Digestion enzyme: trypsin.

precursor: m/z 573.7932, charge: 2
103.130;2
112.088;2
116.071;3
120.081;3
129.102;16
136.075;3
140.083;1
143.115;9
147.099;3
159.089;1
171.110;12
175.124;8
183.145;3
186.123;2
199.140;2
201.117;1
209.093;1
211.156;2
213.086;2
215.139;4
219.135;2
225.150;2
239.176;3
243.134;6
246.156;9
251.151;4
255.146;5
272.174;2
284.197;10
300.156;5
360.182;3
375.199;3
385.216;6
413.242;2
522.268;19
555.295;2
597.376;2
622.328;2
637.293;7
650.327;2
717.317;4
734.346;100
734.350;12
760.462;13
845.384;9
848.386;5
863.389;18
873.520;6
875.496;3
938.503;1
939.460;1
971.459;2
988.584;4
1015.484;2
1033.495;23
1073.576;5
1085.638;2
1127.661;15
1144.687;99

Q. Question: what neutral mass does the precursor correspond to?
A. 1145.572 Da, the result of (m/z minus 1.00728) times 2.

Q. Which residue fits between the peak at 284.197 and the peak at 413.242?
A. The match is glutamate (E): gap 129.045, residue mass 129.043.

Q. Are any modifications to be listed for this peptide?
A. No, none to report.

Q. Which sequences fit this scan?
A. LGLEPDFEAR
Estimated probability: 0.99
Runners-up: n/a

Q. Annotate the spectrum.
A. R-NH3 immonium 112.088; F immonium 120.081; b2 171.110; int. PD 213.086; int. LE-CO 215.139; int. LE 243.134; y2 246.156; b3 284.197; int. GLE 300.156; y3 375.199; b4 413.242; y4 522.268; y5 637.293; y6-NH3 717.317; y6 734.346; y7-H2O 845.384; y7 863.389; y9-H2O 1015.484; y9 1033.495
Another precursor seems to contribute: RIDVLYLPR/2 at m/z 572.85, with b5 597.376; b7 873.520; y7 875.496; y8 988.584